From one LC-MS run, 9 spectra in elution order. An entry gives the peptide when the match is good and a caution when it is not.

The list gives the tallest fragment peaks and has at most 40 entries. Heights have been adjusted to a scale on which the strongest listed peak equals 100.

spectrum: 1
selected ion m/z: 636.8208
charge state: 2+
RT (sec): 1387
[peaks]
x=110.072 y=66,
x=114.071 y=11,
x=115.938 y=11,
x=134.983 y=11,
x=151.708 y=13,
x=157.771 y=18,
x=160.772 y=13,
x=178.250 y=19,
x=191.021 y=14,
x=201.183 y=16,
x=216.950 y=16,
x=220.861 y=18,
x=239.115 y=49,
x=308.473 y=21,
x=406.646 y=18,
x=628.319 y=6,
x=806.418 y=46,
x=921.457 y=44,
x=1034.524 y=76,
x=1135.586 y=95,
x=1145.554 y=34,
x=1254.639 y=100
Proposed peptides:
1) HTLDFQEQVR | fairly confident
Bond coverage: 4 of 9
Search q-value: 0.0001
Specificity: one end was not made by the enzyme
Annotation:
110.072 → imm(H)
239.115 → b2
628.319 → precursor-NH3^2
806.418 → y6
921.457 → y7
1034.524 → y8
1135.586 → y9

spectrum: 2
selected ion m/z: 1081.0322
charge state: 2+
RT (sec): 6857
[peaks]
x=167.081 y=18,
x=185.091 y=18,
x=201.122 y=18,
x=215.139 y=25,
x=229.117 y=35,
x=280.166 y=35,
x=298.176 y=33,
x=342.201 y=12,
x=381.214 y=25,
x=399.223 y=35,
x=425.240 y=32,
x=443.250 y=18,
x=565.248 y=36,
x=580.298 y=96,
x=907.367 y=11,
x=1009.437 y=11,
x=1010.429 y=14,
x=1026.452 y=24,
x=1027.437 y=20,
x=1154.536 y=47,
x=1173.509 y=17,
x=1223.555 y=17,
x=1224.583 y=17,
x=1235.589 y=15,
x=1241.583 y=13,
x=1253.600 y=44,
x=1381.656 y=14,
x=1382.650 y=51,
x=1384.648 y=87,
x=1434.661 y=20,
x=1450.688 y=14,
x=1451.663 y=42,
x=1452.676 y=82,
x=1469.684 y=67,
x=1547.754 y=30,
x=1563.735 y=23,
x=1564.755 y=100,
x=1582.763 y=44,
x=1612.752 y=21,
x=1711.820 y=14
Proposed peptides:
1) EVITITDDEHVESIPSLTY | fairly confident
Bond coverage: 5 of 18
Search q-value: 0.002
Specificity: one end was not made by the enzyme
Annotation:
201.122 → a2
229.117 → b2
280.166 → int SIP-H2O
298.176 → int SIP
342.201 → b3
399.223 → int PSLT
425.240 → b4-H2O
443.250 → b4
580.298 → y5
1381.656 → b12
1450.688 → b13-H2O
1563.735 → b14-H2O

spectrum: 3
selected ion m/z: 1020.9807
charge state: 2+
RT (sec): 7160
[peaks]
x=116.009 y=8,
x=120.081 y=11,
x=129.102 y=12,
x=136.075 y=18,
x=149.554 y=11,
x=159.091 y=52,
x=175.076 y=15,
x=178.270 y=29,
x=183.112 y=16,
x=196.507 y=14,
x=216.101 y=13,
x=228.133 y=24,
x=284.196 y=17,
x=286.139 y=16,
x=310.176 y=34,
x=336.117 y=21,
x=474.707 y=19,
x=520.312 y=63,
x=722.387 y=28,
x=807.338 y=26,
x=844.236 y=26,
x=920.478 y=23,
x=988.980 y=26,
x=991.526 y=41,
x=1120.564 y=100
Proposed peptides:
1) DGIGYDWIEAAQNSPIYK picked at isotope +1 | fairly confident
Bond coverage: 7 of 17
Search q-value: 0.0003
Annotation:
129.102 → y1-H2O
136.075 → imm(Y)
159.091 → imm(W)
228.133 → int GIG
286.139 → b3
310.176 → y2
336.117 → int GYD
520.312 → y4
807.338 → b7
920.478 → y8
991.526 → y9
1120.564 → y10

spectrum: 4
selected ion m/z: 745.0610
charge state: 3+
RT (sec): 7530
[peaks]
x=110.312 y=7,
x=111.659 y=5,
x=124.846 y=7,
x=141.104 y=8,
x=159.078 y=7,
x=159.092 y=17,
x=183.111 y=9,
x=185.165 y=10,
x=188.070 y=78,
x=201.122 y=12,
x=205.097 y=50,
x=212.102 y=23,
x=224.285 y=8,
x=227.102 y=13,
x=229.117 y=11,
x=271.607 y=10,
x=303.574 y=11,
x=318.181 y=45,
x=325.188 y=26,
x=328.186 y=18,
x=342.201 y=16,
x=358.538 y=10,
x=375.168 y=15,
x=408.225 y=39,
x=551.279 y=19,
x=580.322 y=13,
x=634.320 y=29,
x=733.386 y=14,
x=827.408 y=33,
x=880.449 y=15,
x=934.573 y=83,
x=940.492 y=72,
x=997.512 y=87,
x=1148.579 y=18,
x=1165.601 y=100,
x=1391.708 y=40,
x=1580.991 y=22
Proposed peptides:
1) FLHSLDNLGPAPEPNLTVLW | fairly confident
Bond coverage: 7 of 19
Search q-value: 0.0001
Specificity: one end was not made by the enzyme
Annotation:
159.092 → imm(W)
201.122 → int SL
205.097 → y1
212.102 → int PN
227.102 → int PE
229.117 → int LD
318.181 → y2
325.188 → int PNL
580.322 → b5-H2O
827.408 → b7
940.492 → b8
997.512 → b9
1148.579 → b11-NH3
1165.601 → b11
1391.708 → b13

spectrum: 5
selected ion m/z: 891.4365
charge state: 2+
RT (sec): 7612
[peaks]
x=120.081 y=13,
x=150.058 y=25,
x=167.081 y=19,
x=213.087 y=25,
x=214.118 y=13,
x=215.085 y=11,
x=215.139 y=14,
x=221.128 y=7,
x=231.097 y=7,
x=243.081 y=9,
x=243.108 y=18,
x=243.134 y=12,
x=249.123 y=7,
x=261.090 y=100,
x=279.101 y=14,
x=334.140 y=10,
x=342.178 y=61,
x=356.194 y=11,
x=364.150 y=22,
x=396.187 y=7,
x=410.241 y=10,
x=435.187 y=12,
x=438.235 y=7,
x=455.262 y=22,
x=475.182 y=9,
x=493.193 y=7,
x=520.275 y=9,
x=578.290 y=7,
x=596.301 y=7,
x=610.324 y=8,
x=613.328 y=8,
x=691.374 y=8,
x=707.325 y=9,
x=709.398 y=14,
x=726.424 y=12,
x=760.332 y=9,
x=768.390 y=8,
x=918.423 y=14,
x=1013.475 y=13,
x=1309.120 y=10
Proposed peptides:
1) VNQIGTLTETFDAIEM | fairly confident
Bond coverage: 7 of 15
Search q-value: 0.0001
Specificity: one end was not made by the enzyme
Annotation:
120.081 → imm(F)
150.058 → y1
213.087 → int TE-H2O
214.118 → b2
215.139 → int TL
221.128 → int TF-CO
231.097 → int TE
243.108 → int NQ
243.134 → int IE
249.123 → int TF
261.090 → y2-H2O
279.101 → y2
334.140 → int FDA
342.178 → b3
356.194 → int NQI
364.150 → int TFD
435.187 → int TFDA
438.235 → b4-NH3
455.262 → b4
493.193 → int ETFD
596.301 → b6-NH3
613.328 → b6
709.398 → b7-NH3
726.424 → b7

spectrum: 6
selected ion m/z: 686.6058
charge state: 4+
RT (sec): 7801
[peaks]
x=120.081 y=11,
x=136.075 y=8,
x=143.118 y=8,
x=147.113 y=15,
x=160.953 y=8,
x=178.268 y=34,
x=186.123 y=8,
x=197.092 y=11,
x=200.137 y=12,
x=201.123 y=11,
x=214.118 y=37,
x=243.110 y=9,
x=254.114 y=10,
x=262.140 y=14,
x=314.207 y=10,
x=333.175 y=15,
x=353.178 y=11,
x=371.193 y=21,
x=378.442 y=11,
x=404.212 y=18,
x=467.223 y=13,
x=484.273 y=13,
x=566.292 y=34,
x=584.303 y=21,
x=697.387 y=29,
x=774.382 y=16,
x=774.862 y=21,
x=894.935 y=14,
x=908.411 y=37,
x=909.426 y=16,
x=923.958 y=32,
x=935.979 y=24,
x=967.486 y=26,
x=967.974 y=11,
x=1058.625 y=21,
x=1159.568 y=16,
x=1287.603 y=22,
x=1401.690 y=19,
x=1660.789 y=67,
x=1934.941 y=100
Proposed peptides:
1) VNPSSVILSSVLM[Oxidation]LEHLGW[Trp->Kynurenin]QEAADK | fairly confident
Bond coverage: 12 of 24
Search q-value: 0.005
Annotation:
147.113 → y1
186.123 → a2
197.092 → b2-NH3
201.123 → int LS
214.118 → b2
262.140 → y2
314.207 → int ILS
333.175 → y3
371.193 → int PSSV
404.212 → y4
467.223 → b5-H2O
484.273 → int PSSVI
566.292 → b6-H2O
584.303 → b6
697.387 → b7
908.411 → y8
923.958 → y16^2
967.486 → y17^2
1287.603 → y11
1660.789 → y14

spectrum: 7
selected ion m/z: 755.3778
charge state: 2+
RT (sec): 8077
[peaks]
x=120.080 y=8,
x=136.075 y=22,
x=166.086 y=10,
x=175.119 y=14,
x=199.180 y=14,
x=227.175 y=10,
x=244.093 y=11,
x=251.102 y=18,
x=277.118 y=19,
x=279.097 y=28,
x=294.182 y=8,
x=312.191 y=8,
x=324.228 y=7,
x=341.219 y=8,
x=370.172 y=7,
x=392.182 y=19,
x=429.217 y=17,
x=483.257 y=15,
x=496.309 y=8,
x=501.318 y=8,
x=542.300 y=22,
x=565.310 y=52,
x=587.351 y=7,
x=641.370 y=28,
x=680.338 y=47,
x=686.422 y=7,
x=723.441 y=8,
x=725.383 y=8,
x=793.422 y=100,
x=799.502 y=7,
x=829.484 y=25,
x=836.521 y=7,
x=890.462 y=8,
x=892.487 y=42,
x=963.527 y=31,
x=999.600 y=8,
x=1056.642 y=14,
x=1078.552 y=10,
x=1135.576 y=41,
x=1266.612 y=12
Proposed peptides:
1) DYLVEPGTNLLEF | leaning
Annotation:
120.080 → imm(F)
136.075 → imm(Y)
166.086 → y1
251.102 → a2
277.118 → y2-H2O
279.097 → b2
341.219 → int NLL
370.172 → int PGTN
392.182 → b3
483.257 → int PGTNL
890.462 → y8

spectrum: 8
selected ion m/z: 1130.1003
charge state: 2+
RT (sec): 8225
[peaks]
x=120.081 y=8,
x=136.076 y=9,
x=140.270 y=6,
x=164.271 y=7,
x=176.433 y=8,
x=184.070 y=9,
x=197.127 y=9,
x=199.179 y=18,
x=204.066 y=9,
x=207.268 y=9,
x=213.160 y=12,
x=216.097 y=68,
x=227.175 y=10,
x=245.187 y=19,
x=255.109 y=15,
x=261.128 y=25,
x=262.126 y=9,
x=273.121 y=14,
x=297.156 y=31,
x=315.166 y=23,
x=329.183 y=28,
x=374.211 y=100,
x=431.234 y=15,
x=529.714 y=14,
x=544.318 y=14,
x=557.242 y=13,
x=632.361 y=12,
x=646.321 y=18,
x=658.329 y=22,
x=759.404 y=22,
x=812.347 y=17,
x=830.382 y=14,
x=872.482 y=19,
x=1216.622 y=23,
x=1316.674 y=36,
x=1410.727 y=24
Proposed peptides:
1) IIM[Oxidation]LGSQIDDNVANSIVSQLL | fairly confident
Bond coverage: 6 of 20
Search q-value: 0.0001
Specificity: one end was not made by the enzyme
Annotation:
199.179 → a2
227.175 → b2
245.187 → y2
255.109 → int GSQ-H2O
273.121 → int GSQ
297.156 → int NSI-H2O
315.166 → int NSI
329.183 → int SQI
374.211 → b3
431.234 → int IM[Oxidation]LG
544.318 → b5
759.404 → b7
872.482 → b8

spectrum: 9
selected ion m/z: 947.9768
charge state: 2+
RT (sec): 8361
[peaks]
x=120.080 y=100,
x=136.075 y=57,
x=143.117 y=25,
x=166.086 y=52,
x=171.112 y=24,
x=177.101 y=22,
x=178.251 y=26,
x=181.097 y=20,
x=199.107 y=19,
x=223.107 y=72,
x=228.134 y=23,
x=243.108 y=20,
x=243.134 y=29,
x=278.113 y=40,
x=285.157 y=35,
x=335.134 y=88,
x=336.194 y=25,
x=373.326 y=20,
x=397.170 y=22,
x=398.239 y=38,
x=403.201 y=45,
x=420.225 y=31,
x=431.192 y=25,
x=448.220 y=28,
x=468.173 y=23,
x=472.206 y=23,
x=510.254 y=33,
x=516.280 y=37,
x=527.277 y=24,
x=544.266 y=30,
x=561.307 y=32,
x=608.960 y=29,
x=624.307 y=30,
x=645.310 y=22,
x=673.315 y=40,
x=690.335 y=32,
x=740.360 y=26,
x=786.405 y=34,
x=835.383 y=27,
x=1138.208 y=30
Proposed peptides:
1) YNGLLELLDGPSETGIGF | fairly confident
Bond coverage: 8 of 17
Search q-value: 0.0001
Specificity: one end was not made by the enzyme
Annotation:
120.080 → imm(F)
136.075 → imm(Y)
143.117 → int GL-CO
166.086 → y1
171.112 → int GL
223.107 → y2
228.134 → int GIG
243.134 → int LE
278.113 → b2
285.157 → int NGL
335.134 → b3
336.194 → y3
398.239 → int NGLL
420.225 → a4
431.192 → b4-NH3
448.220 → b4
472.206 → int PSETG
544.266 → b5-NH3
561.307 → b5
673.315 → b6-NH3
690.335 → b6
786.405 → b7-NH3

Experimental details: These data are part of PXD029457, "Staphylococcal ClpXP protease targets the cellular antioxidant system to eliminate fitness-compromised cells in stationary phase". Organism: Staphylococcus aureus. 100 µg protein reduced (DTT), alkylated (iodoacetamide), trypsin digested, C18 cleaned; 500 ng on 50 cm PepMap C18 nanoLC, 155 min gradient; Orbitrap Fusion Lumos DDA, HCD, MS1 120k, MS2 30k. The peptides result from digestion with trypsin. These spectra were measured on Orbitrap Fusion Lumos.